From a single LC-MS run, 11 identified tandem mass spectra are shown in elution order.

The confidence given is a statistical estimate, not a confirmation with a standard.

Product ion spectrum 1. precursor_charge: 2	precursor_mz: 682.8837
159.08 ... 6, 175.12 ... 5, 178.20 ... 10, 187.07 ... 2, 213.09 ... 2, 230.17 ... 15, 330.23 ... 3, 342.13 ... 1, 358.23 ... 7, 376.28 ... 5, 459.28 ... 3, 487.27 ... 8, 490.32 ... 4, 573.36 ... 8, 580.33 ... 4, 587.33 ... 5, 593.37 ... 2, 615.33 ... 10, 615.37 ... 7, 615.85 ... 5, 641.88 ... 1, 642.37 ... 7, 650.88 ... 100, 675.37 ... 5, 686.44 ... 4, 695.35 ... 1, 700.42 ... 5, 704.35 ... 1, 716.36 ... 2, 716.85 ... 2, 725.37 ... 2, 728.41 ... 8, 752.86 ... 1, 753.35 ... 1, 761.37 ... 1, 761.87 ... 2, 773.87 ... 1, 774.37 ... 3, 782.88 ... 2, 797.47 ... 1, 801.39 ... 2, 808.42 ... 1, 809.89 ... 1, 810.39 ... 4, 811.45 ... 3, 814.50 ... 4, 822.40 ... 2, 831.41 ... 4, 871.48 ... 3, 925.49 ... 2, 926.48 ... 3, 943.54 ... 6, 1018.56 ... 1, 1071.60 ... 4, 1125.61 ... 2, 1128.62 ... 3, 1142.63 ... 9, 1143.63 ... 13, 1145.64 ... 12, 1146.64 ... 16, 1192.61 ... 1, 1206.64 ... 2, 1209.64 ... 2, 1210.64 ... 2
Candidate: (+229.16)-QEQLM(+15.99)NK(+229.16)
ID confidence: 90%
Lower-ranked matches: n/a
Explained intensity: 55%
Bond coverage: 6 of 6
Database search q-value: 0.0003
What each peak is: {"parent-CH4SO++": 650.88, "cleaved tag": 230.17, "b3": 615.33, "b4": 728.41, "y3-CH4SO": 573.36, "b2": 487.27, "b1": 358.23, "y6-CH4SO": 943.54, "a4": 700.42, "y1": 376.28, "a3": 587.33, "y2": 490.32, "y5-CH4SO": 814.50, "y4-CH4SO": 686.44, "a1": 330.23, "b5-CH4SO": 811.45, "a2": 459.28, "b6-CH4SO": 925.49}

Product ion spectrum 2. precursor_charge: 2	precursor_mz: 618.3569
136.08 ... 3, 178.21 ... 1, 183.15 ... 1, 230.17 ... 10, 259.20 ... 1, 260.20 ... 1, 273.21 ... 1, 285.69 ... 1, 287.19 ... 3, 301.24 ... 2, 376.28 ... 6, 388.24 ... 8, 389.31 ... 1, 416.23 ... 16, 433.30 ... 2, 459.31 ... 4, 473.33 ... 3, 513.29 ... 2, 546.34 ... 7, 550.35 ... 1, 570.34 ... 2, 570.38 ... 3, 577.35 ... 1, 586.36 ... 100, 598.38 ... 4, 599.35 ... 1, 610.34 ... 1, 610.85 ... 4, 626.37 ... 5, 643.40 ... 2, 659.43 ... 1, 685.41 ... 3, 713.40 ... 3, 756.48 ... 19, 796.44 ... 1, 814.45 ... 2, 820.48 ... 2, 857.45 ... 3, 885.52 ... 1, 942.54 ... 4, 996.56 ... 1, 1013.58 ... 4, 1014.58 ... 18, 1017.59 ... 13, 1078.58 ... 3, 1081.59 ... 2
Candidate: (+229.16)-GEPISM(+15.99)K(+229.16)
ID confidence: 99%
Lower-ranked matches: n/a
Explained intensity: 71%
Bond coverage: 6 of 6
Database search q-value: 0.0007
What each peak is: {"parent-CH4SO++": 586.36, "y5-CH4SO": 756.48, "b2": 416.23, "cleaved tag": 230.17, "a2": 388.24, "y3-CH4SO": 546.34, "y1": 376.28, "b4": 626.37, "a4": 598.38, "y2-CH4SO": 459.31, "a5": 685.41, "b5": 713.40, "b1": 287.19, "b3": 513.29, "y5": 820.48, "y4-CH4SO": 659.43, "y3": 610.34, "y6-CH4SO": 885.52, "b6-CH4SO": 796.44, "a1": 259.20}

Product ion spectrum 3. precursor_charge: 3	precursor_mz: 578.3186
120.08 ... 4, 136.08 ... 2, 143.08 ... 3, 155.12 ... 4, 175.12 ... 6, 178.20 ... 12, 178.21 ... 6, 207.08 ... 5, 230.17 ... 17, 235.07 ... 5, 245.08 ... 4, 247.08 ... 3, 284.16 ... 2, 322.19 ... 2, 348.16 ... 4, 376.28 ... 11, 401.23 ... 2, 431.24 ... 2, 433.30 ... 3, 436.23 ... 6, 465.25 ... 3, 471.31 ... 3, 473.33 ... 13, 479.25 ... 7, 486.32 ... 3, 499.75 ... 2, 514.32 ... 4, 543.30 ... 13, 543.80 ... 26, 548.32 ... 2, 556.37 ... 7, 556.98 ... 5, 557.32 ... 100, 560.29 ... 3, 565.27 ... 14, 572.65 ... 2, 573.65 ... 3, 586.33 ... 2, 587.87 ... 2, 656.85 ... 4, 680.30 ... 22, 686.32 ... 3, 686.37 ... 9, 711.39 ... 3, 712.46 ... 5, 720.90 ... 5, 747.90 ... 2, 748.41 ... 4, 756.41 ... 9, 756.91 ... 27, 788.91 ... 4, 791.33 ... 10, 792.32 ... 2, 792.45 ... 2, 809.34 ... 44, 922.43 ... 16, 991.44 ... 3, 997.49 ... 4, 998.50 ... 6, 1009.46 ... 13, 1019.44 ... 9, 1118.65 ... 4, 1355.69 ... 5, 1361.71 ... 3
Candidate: (+229.16)-GGGIGDRDGVM(+15.99)PK(+229.16)
ID confidence: 90%
Lower-ranked matches: n/a
Explained intensity: 16%
Bond coverage: 6 of 12
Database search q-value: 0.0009
What each peak is: {"cleaved tag": 230.17, "y2": 473.33, "y1": 376.28, "b6": 686.37, "b8++": 479.25, "y3-CH4SO": 556.37, "y5-CH4SO": 712.46, "parent-CH4SO+++": 556.98, "b4": 514.32, "b9-NH3": 997.49, "a4": 486.32, "b3": 401.23}

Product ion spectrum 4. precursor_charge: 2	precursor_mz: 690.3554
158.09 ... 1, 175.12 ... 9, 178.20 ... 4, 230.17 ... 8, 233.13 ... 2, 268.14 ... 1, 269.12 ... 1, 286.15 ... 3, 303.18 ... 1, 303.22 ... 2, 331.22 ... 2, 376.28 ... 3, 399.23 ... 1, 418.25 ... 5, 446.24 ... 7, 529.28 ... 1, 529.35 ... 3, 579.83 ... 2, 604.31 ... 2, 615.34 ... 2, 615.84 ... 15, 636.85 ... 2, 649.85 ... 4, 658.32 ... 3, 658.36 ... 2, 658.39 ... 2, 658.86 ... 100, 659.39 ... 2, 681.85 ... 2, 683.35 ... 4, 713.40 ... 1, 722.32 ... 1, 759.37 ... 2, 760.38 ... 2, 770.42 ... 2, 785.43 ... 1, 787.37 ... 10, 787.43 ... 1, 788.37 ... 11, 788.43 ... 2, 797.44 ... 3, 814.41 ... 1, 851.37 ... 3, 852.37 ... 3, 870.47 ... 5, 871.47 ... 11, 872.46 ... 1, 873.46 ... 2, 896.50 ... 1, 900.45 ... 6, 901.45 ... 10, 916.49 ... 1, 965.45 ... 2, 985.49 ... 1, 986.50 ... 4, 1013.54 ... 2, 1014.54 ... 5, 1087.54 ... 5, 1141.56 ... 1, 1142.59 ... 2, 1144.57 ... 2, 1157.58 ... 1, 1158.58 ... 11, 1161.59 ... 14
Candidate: (+229.16)-TDM(+15.99)EEIIQR
ID confidence: 90%
Lower-ranked matches: n/a
Explained intensity: 25%
Bond coverage: 7 of 8
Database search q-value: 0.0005
What each peak is: {"b5-CH4SO": 787.37, "y1": 175.12, "cleaved tag": 230.17, "b2": 446.24, "b6-CH4SO": 900.45, "a2": 418.25, "y7-CH4SO": 870.47, "y4": 529.35, "y2-NH3": 286.15, "b4-CH4SO": 658.32, "b5": 851.37, "parent-CH4SO++": 658.36, "b1": 331.22, "a1": 303.22, "y5": 658.39, "b7-CH4SO": 1013.54, "y6": 787.43, "y8-CH4SO": 985.49, "y2": 303.18, "b4": 722.32, "y3-NH3": 399.23, "b3-CH4SO": 529.28, "y1-NH3": 158.09}

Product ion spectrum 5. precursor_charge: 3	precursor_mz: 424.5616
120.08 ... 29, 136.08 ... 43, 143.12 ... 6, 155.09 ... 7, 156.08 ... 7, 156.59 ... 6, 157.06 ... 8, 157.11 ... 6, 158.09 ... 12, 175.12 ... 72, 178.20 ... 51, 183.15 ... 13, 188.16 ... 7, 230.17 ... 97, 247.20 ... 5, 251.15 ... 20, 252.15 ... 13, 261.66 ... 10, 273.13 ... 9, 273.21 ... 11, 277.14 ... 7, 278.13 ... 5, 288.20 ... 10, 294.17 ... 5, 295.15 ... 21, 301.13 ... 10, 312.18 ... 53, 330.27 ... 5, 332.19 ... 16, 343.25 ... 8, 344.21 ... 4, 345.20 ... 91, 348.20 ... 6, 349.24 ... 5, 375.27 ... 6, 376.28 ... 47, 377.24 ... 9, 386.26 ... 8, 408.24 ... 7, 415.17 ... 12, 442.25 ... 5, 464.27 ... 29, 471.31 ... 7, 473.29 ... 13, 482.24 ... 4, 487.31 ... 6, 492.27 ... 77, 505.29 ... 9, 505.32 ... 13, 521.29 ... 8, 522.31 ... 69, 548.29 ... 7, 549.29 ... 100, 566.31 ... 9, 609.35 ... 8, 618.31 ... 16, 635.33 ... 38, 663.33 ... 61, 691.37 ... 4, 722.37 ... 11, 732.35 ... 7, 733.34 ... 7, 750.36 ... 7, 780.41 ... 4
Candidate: (+229.16)-DFGNSPLHR
ID confidence: 99%
Lower-ranked matches: n/a
Explained intensity: 68%
Bond coverage: 7 of 8
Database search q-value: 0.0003
What each peak is: {"b3": 549.29, "cleaved tag": 230.17, "b1": 345.20, "b2": 492.27, "y1": 175.12, "y4": 522.31, "b4": 663.33, "y2": 312.18, "a4": 635.33, "a2": 464.27, "immonium F": 120.08, "y2-NH3": 295.15, "LH internal": 251.15, "y1-NH3": 158.09, "a5": 722.37, "y4++": 261.66, "y4-NH3": 505.29, "a3": 521.29, "y5": 609.35, "b5-H2O": 732.35, "b5": 750.36, "b5-NH3": 733.34, "y3-NH3": 408.24, "PLH internal": 348.20, "y2++": 156.59, "y1-H2O": 157.11, "y2-H2O": 294.17, "y7": 780.41}

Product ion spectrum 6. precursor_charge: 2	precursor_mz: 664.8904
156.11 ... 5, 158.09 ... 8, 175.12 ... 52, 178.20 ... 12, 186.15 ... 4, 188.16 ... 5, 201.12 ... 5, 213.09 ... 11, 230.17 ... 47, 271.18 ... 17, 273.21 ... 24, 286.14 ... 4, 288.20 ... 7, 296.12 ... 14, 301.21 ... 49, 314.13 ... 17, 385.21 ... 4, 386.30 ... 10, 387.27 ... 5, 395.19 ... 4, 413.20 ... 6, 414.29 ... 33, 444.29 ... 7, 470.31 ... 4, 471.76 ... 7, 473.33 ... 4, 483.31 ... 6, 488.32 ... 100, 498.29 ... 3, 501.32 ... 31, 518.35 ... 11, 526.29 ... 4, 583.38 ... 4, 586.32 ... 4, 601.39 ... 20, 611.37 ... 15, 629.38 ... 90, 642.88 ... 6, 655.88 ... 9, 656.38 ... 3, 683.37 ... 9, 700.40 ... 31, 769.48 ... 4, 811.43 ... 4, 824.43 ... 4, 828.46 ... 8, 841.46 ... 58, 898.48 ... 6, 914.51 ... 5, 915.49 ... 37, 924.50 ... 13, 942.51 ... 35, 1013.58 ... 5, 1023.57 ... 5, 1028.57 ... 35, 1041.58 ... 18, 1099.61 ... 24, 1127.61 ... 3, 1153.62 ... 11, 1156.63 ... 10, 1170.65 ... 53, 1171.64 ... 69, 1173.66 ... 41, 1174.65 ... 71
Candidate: (+229.16)-ALSQPDTVLR
ID confidence: 99%
Lower-ranked matches: n/a
Explained intensity: 70%
Bond coverage: 8 of 9
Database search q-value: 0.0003
What each peak is: {"y4": 488.32, "b4": 629.38, "b6": 841.46, "y1": 175.12, "b1": 301.21, "cleaved tag": 230.17, "y8": 915.49, "y9": 1028.57, "b7": 942.51, "b2": 414.29, "b3": 501.32, "y6": 700.40, "a1": 273.21, "a4": 601.39, "b8": 1041.58, "PDT internal": 314.13, "y2-NH3": 271.18, "b4-H2O": 611.37, "PDT-H2O internal": 296.12, "b7-H2O": 924.50, "PD internal": 213.09, "a2": 386.30, "y6-NH3": 683.37, "parent-H2O++": 655.88, "y7": 828.46, "y1-NH3": 158.09, "y2": 288.20, "PDTV internal": 413.20, "b3-H2O": 483.31, "a8": 1013.58, "y3": 387.27, "b8-H2O": 1023.57, "a7": 914.51, "LS internal": 201.12, "y4-H2O": 470.31, "a3": 473.33, "y5-NH3": 586.32, "PDTVL internal": 526.29, "b6-NH3": 824.43, "y7-NH3": 811.43, "parent-NH3++": 656.38}

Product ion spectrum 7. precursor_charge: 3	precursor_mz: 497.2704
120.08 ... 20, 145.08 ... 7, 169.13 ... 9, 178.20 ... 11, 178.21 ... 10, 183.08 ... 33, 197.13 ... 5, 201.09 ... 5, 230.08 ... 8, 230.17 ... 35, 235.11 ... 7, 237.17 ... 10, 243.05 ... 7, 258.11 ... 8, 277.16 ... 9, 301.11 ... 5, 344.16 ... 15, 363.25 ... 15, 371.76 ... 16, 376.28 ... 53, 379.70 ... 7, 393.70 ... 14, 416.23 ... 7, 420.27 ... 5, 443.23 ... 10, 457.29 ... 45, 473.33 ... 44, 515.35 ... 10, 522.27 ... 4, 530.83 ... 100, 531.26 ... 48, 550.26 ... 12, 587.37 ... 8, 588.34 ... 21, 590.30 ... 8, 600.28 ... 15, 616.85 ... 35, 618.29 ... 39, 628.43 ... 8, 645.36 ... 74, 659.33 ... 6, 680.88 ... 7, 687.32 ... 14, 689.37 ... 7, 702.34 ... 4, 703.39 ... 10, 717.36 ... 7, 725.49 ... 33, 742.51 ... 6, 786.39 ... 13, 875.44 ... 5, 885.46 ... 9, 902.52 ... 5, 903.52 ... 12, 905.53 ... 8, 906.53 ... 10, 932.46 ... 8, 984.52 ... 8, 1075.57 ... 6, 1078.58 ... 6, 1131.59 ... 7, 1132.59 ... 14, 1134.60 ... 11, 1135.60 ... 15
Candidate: (+42.01)-SAGGDFGNPLRK(+229.16)
ID confidence: 99%
Lower-ranked matches: n/a
Explained intensity: 52%
Bond coverage: 8 of 11
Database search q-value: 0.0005
What each peak is: {"y7++": 530.83, "y10++": 645.36, "y1": 376.28, "y6++": 457.29, "cleaved tag": 230.17, "y9++": 616.85, "y4-NH3": 725.49, "b2-H2O": 183.08, "y8++": 588.34, "immonium F": 120.08, "y4++": 371.76, "y4-NH3++": 363.25, "y2-NH3": 515.35, "y3-NH3": 628.43, "GGD internal": 230.08, "b3": 258.11, "y11++": 680.88, "y4": 742.51, "y5-NH3++": 420.27, "b2": 201.09, "AGGD internal": 301.11}

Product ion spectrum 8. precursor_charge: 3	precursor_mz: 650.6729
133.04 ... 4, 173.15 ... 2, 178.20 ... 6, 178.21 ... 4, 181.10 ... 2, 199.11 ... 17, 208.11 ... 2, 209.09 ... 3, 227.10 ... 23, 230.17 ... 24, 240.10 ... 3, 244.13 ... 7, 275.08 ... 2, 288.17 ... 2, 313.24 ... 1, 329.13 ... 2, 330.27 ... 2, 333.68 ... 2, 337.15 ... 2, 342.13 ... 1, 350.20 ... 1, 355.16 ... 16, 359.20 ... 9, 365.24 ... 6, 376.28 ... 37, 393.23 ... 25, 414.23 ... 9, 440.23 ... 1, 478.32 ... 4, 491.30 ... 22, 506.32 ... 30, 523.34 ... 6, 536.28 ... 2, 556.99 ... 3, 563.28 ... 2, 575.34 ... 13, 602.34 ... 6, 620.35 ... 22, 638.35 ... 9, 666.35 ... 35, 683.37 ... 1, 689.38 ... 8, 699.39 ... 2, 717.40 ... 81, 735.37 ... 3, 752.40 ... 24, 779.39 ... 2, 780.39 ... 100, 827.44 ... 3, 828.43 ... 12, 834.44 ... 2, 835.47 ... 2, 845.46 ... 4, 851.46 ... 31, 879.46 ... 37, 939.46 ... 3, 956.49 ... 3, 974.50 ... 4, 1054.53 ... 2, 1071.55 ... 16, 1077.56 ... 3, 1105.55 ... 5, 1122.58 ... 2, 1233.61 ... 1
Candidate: (+229.16)-YLC(+57.02)NVPEQPEDK(+229.16)
ID confidence: 99%
Lower-ranked matches: n/a
Explained intensity: 89%
Bond coverage: 11 of 11
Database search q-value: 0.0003
What each peak is: {"b4": 780.39, "y4": 717.40, "y1": 376.28, "b5": 879.46, "b3": 666.35, "a5": 851.46, "b2": 506.32, "b1": 393.23, "cleaved tag": 230.17, "a4": 752.40, "PE internal": 227.10, "y2": 491.30, "y3": 620.35, "PE-CO internal": 199.11, "PEQ internal": 355.16, "y7": 1071.55, "y5-NH3": 828.43, "y4++": 359.20, "y5-H2O++": 414.23, "a3": 638.35, "a1": 365.24, "y3-H2O": 602.34, "b7": 1105.55, "immonium C(cam)": 133.04, "y6": 974.50, "a2": 478.32, "y5": 845.46, "PE-H2O internal": 209.09, "a7": 1077.56, "y5-H2O": 827.44, "y6-H2O": 956.49, "C(+57.02)N internal": 275.08, "y7-NH3": 1054.53, "y11++": 779.39, "PEQ-H2O internal": 337.15, "y7++": 536.28, "y4-H2O": 699.39, "PED internal": 342.13, "b8": 1233.61, "y4-H2O++": 350.20}

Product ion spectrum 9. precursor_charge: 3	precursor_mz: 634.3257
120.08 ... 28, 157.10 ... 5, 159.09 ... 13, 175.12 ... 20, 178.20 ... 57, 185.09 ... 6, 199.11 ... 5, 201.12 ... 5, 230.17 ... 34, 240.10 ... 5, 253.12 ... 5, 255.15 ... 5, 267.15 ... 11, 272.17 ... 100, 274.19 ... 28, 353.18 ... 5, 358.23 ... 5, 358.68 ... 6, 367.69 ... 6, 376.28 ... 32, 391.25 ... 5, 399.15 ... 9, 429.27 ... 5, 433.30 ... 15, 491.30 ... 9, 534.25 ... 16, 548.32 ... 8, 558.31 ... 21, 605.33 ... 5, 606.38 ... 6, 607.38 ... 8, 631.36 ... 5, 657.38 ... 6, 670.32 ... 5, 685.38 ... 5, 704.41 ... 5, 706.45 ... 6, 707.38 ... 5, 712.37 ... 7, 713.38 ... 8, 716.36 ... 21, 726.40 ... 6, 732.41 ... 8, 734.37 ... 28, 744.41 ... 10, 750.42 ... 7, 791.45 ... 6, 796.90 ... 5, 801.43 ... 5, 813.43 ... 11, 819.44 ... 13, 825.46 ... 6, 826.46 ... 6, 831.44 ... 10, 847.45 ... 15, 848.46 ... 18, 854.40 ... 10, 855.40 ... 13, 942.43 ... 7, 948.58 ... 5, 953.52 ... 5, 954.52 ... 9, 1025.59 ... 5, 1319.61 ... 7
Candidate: (+229.16)-GSC(+57.02)VTLLSPSPEGDPR
ID confidence: 90%
Lower-ranked matches: n/a
Explained intensity: 34%
Bond coverage: 7 of 15
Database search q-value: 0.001
What each peak is: {"y2": 272.17, "cleaved tag": 230.17, "b5": 734.37, "b5-H2O": 716.36, "y1": 175.12, "b3": 534.25, "b6": 847.45, "y8": 854.40, "PEGD internal": 399.15, "y2-NH3": 255.15, "y6": 670.32}

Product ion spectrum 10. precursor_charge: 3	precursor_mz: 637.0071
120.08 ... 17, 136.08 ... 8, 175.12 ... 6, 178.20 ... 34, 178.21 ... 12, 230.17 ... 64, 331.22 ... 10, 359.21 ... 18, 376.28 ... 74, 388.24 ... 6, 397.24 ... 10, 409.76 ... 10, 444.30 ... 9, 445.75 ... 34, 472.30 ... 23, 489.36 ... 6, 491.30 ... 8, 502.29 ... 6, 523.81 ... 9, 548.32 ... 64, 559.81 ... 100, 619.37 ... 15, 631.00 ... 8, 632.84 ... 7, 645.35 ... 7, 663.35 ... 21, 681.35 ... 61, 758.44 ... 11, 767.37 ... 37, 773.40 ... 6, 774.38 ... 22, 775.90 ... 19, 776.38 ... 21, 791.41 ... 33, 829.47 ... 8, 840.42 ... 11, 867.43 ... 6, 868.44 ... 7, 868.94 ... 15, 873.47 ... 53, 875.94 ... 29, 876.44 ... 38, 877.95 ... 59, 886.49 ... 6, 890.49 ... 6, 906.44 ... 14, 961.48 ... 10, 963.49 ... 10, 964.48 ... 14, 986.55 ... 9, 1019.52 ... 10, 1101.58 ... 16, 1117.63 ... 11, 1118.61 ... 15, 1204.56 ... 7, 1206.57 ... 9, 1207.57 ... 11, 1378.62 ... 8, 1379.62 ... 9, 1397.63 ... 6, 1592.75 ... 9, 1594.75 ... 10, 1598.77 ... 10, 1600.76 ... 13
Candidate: (+229.16)-EIFRDLDQDGDK(+229.16)
ID confidence: 99%
Lower-ranked matches: n/a
Explained intensity: 63%
Bond coverage: 11 of 11
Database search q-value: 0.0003
What each peak is: {"b7++": 559.81, "y1": 376.28, "y3": 548.32, "cleaved tag": 230.17, "b9++": 681.35, "b5-NH3": 873.47, "b11++": 767.37, "b5++": 445.75, "y5": 791.41, "b2": 472.30, "y5-NH3": 774.38, "y4": 663.35, "y11++": 775.90, "b1": 359.21, "immonium F": 120.08, "b7-NH3": 1101.58, "b7": 1118.61, "b3": 619.37, "y6": 906.44, "b4-NH3": 758.44, "y7": 1019.52, "a1": 331.22, "b6-NH3": 986.55, "y2": 491.30, "parent-H2O+++": 631.00, "y5-H2O": 773.40, "b5": 890.49, "b6++": 502.29, "b4++": 388.24}

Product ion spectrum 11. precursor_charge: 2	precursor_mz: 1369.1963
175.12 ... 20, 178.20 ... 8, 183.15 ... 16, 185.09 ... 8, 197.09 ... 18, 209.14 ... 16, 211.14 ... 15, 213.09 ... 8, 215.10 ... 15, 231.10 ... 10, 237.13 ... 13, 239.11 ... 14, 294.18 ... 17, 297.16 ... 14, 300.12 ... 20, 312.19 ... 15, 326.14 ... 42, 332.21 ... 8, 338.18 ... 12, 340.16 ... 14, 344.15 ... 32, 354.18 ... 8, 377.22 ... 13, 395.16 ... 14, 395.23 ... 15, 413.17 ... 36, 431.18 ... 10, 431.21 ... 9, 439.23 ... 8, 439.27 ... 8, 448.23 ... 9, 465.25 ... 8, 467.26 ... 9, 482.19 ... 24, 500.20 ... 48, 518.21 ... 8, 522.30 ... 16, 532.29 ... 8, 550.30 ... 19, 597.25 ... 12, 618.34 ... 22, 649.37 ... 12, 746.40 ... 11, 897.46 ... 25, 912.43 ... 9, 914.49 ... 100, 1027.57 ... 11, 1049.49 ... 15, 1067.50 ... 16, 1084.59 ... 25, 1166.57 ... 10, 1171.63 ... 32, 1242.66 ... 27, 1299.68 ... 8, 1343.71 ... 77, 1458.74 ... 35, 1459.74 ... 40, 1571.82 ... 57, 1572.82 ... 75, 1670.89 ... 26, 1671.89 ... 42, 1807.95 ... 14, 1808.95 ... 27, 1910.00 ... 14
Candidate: (+42.01)-ATESSPLTTHVLDTASGLPAQGLC(+57.02)LR
ID confidence: 99%
Lower-ranked matches: n/a
Explained intensity: 88%
Bond coverage: 18 of 25
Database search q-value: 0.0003
What each peak is: {"y8": 914.49, "y13": 1343.71, "y15 iso1": 1572.82, "y15": 1571.82, "b5-H2O": 500.20, "b3-H2O": 326.14, "y16 iso1": 1671.89, "y14 iso1": 1459.74, "b4-H2O": 413.17, "y14": 1458.74, "b3": 344.15, "y11": 1171.63, "y12": 1242.66, "y17 iso1": 1808.95, "y16": 1670.89, "y8-NH3": 897.46, "y10": 1084.59, "y5": 618.34, "y1": 175.12, "PLTTH internal": 550.30, "b2-H2O": 197.09, "PLT-H2O internal": 294.18, "PL-CO internal": 183.15, "HV-CO internal": 209.14, "b10": 1067.50, "PLT internal": 312.19, "b2": 215.10, "b10-H2O": 1049.49, "PL internal": 211.14, "TH internal": 239.11, "TTH internal": 340.16, "y17": 1807.95, "PAQ internal": 297.16, "HV internal": 237.13, "THV internal": 338.18, "PLTTHV internal": 649.37, "b6-H2O": 597.25, "y9": 1027.57, "y6": 746.40, "b4": 431.18, "TE internal": 231.10, "b11": 1166.57, "y3-NH3": 431.21, "PAQGL internal": 467.26, "y3": 448.23, "b9-H2O": 912.43, "b5": 518.21, "HVLD internal": 465.25, "PAQG internal": 354.18, "TTHV internal": 439.23, "SP internal": 185.09, "TE-H2O internal": 213.09}

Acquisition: Source species: Mus musculus. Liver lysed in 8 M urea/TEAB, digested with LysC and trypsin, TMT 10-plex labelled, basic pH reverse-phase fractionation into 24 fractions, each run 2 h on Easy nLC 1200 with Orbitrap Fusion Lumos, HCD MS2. Protease: trypsin. Instrument: Orbitrap Fusion Lumos (fragmentation by HCD).